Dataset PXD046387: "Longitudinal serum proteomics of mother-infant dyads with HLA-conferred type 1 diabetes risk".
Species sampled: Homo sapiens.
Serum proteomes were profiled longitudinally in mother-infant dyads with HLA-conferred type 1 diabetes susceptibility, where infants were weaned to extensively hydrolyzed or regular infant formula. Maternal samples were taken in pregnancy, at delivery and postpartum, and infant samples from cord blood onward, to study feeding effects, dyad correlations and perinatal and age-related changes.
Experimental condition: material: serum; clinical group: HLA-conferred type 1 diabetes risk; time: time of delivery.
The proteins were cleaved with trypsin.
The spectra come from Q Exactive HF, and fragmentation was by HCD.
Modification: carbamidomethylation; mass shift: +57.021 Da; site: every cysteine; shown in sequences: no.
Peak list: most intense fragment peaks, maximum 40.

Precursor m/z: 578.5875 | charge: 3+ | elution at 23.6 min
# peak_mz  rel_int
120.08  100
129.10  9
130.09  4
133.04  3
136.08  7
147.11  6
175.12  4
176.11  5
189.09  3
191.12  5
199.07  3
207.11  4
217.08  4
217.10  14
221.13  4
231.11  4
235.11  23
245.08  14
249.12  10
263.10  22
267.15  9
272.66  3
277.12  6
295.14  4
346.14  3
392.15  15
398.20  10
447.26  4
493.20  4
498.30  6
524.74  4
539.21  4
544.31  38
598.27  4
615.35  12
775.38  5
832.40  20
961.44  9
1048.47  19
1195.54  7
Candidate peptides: {"FDEFFSEGCAPGS(fo)KK": "probable, 85%", "another sequence or form": "unlikely, 15%"}
PTMs: formylation on S13 | Elemental formula: C77H108N18O26S | Mass error: +0.2 ppm | Share of listed intensity explained: 84% | Bonds covered: 11 of 14 | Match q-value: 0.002
Peaks accounted for: F immonium at 120.08, y5 at 544.31, a2 at 235.11, b2 at 263.10, y8 at 832.40, y10 at 1048.47, b3 at 392.15, int. DE at 245.08, y6 at 615.35, int. EF-CO at 249.12, int. PGS(fo)K at 398.20, y1-H2O at 129.10, int. FF-CO at 267.15, y9 at 961.44, y11 at 1195.54, y1 at 147.11, int. EF at 277.12, y7 at 775.38, b4 at 539.21, y10++ at 524.74, y11++ at 598.27, int. FF at 295.14, y1-NH3 at 130.09, y4 at 447.26, C(cam) immonium at 133.04, y5++ at 272.66